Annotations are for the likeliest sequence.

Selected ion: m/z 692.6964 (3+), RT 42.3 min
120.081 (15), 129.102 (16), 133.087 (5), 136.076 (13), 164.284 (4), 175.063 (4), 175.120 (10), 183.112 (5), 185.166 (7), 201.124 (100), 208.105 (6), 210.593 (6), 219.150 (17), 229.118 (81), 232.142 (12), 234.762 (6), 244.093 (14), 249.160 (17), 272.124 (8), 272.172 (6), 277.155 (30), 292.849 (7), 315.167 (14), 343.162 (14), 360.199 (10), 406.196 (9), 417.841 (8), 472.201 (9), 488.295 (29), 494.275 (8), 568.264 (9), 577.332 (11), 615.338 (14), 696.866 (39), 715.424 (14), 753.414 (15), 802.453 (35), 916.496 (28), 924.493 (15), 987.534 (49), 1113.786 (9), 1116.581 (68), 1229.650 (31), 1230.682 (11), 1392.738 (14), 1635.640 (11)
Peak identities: y3 = 360.199, y4 = 488.295, y7 = 715.424, y8 = 802.453, y9 = 916.496, y10 = 987.534, y10^2 = 494.275, y11 = 1116.581, y12 = 1229.650, y12^2 = 615.338, y13 = 1392.738, y13^2 = 696.866, y14^2 = 753.414, y18^2 = 924.493, b2 = 229.118, b5 = 472.201, a2 = 201.124, internal AGD = 244.093, internal IY-28 = 249.160, internal GDV = 272.124, internal IY = 277.155, internal SGAV = 315.167, internal AGDV = 343.162, internal YIE = 406.196, immonium Y = 136.076
Potential peptides: {"VEAGDVIYIEANSGAVKRQG": 0.99}
Modified residues: none
Precursor mass error: +1.3 ppm
Protein: RuvB-like 1 (RUVBL1, Q9Y265)
Measured neutral mass: 2075.067 Da
Residues whose order the peaks leave open: V1-E2, A3-D5, G14-V16, R18-G20

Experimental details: Sample species: Homo sapiens. Precursor fragmentation: HCD.